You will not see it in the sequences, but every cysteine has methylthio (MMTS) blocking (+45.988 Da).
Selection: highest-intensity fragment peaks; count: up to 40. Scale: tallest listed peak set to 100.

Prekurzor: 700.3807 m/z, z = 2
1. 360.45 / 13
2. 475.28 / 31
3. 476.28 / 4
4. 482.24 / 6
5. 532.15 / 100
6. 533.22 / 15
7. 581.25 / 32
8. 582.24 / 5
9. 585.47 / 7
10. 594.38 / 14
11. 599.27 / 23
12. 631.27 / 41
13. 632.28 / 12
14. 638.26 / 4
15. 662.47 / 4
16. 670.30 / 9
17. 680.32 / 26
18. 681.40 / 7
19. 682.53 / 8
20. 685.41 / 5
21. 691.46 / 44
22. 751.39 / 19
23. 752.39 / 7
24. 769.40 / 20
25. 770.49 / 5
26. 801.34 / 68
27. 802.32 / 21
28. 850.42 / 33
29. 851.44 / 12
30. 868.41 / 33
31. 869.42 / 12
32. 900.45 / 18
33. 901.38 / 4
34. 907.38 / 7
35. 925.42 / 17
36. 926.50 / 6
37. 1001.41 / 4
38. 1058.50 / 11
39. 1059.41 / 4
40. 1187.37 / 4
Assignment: VLEGTVVAVGN(+0.98)GQR
ID confidence: 0.85
Alternative assignments: VLEGTVVAVGNGQ(+0.98)R (prob. 0.10)
PTMs: deamidation on N11
Chemical formula: C59H102N18O21
Share of listed intensity explained: 92%
Backbone bonds with an ion: 8 of 13
Precursor neutral mass: 1398.747 Da
Ion assignments, assuming the first:
532.15: y5
801.34: y8
691.46: precursor-H2O 2+
631.27: y6
850.42: b9-H2O
868.41: b9
581.25: b6-H2O
475.28: y4
680.32: b7-H2O
599.27: b6
802.32: y8 M+1
769.40: b8
751.39: b8-H2O
900.45: y9
925.42: b10
533.22: y5 M+1
594.38: y12 2+
851.44: b9-H2O M+1
869.42: b9 M+1
632.28: y6 M+1
1058.50: y11
907.38: b10-H2O
681.40: b7-H2O M+1
926.50: b10 M+1
482.24: b5-H2O
685.41: y7-NH3
770.49: b8 M+1
476.28: y4 M+1
1059.41: y11 M+1
1001.41: y10
901.38: y9 M+1

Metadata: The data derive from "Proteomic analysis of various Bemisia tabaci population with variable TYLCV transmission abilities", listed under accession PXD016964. This sample is of Bemisia tabaci origin. Experimental condition: material: whole adult insects; medium: cotton seedlings. Protease for the digest: trypsin. Instrument used: LTQ Orbitrap Velos. Fragment m/z values are accurate only to about 0.5.